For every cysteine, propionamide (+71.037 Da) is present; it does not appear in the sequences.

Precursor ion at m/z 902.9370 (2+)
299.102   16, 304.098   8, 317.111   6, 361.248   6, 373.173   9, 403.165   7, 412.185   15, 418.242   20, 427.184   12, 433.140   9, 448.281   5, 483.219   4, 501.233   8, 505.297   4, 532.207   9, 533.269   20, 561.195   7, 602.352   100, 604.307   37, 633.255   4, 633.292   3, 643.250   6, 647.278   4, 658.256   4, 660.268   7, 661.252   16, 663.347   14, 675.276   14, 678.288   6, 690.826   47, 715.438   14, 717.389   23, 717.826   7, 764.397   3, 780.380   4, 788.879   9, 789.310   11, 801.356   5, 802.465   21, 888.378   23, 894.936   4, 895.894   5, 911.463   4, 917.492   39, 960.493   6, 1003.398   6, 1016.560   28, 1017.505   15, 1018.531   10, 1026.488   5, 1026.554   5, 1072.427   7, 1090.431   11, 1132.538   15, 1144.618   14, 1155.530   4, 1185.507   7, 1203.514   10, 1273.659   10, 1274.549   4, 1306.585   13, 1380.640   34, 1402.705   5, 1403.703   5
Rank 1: DICEEQVN(deam)SLPGSITK (0.99)
Molecular formula: C75H125N19O30S | Precursor error: +1.9 ppm | Cleavages seen: 12 of 15 | Protein match: Complement C3 (C3, P01024) | Species: Homo sapiens | Precursor neutral mass: 1803.859 Da
Fragment ions:
299.102   16 unassigned, 304.098   8 internal-CE, 317.111   6 unassigned, 361.248   6 y3, 373.173   9 unassigned, 403.165   7 b3, 412.185   15 unassigned, 418.242   20 unassigned, 427.184   12 unassigned, 433.140   9 internal-CEE, 448.281   5 y4, 483.219   4 unassigned, 501.233   8 unassigned, 505.297   4 y5, 532.207   9 b4, 533.269   20 unassigned, 561.195   7 internal-CEEQ, 602.352   100 y6, 604.307   37 unassigned, 633.255   4 a5, 633.292   3 unassigned, 643.250   6 unassigned, 647.278   4 unassigned, 658.256   4 unassigned, 660.268   7 unassigned, 661.252   16 b5, 663.347   14 unassigned, 675.276   14 unassigned, 678.288   6 unassigned, 690.826   47 unassigned, 715.438   14 y7, 717.389   23 unassigned, 717.826   7 unassigned, 764.397   3 unassigned, 780.380   4 unassigned, 788.879   9 y14++, 789.310   11 b6, 801.356   5 unassigned, 802.465   21 y8, 888.378   23 b7, 894.936   4 unassigned, 895.894   5 unassigned, 911.463   4 unassigned, 917.492   39 y9, 960.493   6 unassigned, 1003.398   6 b8, 1016.560   28 y10, 1017.505   15 unassigned, 1018.531   10 unassigned, 1026.488   5 unassigned, 1026.554   5 unassigned, 1072.427   7 b9-H2O, 1090.431   11 b9, 1132.538   15 unassigned, 1144.618   14 y11, 1155.530   4 unassigned, 1185.507   7 b10-H2O, 1203.514   10 b10, 1273.659   10 y12, 1274.549   4 unassigned, 1306.585   13 unassigned, 1380.640   34 unassigned, 1402.705   5 y13, 1403.703   5 y13 13C

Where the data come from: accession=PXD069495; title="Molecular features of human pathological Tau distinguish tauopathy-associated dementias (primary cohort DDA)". The biological material was derived from Homo sapiens. Sample conditions: material: cerebral cortex; clinical group: Alzheimer disease; extract: sarkosyl-insoluble fraction. The digest was prepared with trypsin. These spectra were measured on timsTOF Pro.